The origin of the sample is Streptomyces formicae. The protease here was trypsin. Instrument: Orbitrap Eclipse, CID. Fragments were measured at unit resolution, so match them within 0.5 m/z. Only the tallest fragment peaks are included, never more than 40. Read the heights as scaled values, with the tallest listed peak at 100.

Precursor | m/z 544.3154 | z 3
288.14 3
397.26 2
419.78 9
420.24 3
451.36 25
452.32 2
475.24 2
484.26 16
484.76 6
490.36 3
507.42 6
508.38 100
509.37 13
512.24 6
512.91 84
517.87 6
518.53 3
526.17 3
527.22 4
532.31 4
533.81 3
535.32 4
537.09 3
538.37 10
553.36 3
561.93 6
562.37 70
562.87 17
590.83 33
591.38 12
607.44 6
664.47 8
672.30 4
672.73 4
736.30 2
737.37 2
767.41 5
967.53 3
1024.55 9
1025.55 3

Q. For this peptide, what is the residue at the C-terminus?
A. Residue: lysine (K).

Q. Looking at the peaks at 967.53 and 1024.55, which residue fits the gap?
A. The step is 57.02; glycine (G) has residue mass 57.02 and matches it.

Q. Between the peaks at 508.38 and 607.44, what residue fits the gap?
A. The peaks are 99.06 apart, matching valine (V) with residue mass 99.07.

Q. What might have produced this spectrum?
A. {"(tmtpro)-YAEVAEGVGK(tmtpro)": "secure, 99%"}

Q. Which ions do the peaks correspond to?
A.
* 508.38 = y2+
* 512.91 = b7++
* 562.37 = b8++
* 590.83 = b9++
* 451.36 = y1+
* 484.26 = b6++
* 509.37 = y2+ isotope
* 419.78 = b5++
* 1024.55 = b7+
* 664.47 = y4+
* 607.44 = y3+
* 767.41 = b4+
* 967.53 = b6+
* 553.36 = b8-H2O++
* 490.36 = y2-H2O+
* 1025.55 = b7+ isotope
* 475.24 = b6-H2O++
* 452.32 = y1+ isotope
* 397.26 = y5++